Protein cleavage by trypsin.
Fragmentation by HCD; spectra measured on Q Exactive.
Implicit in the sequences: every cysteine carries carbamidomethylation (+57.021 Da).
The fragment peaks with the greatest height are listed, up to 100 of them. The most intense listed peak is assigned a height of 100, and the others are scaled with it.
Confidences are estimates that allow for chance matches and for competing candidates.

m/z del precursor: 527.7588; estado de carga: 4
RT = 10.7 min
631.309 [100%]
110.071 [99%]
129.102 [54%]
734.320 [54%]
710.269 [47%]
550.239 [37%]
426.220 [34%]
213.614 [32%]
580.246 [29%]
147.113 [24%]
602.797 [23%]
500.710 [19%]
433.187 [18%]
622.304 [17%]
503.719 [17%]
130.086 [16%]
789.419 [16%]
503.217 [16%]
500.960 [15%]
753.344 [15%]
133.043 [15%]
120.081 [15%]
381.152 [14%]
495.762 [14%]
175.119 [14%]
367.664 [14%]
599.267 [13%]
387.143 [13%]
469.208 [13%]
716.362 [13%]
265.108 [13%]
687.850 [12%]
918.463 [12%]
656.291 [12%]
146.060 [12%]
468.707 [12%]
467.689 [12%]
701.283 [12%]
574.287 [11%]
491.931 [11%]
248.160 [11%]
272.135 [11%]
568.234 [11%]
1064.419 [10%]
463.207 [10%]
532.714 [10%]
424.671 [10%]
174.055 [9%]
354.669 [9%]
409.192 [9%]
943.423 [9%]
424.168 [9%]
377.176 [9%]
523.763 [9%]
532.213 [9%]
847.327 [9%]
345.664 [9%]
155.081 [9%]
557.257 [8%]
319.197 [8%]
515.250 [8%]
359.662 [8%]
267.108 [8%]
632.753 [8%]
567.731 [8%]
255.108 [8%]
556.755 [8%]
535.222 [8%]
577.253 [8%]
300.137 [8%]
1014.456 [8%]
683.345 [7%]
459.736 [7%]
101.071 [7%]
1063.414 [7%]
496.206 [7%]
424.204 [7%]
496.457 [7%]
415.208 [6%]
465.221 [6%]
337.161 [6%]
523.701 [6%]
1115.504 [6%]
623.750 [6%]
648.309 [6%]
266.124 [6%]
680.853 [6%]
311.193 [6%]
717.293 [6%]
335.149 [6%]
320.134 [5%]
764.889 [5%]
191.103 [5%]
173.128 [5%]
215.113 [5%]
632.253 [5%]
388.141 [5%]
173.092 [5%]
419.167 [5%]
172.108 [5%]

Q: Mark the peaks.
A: 147.113 y1 | 248.160 y2 | 319.197 y3 | 789.419 y8 | 918.463 y9 | 459.736 y9^2 | 523.763 y10^2 | 574.287 y11^2 | 602.797 y12^2 | 631.309 y13^2 | 687.850 y14^2 | 716.362 y15^2 | 764.889 y16^2 | 337.161 b3 | 465.221 b4 | 580.246 b5 | 734.320 b7 | 367.664 b7^2 | 424.204 b8^2 | 129.102 y1-H2O | 130.086 y1-NH3 | 515.250 y10-NH3^2 | 622.304 y13-H2O^2 | 320.134 b3-NH3 | 717.293 b7-NH3 | 172.108 a2 | 381.152 internal-HQD | 101.071 imm Q | 110.071 imm H

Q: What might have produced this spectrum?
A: AQHQDPGLGGTQEGARGEATK - very strong

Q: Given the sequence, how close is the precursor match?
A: Against the calculated m/z of 527.7583, the error is +0.9 ppm.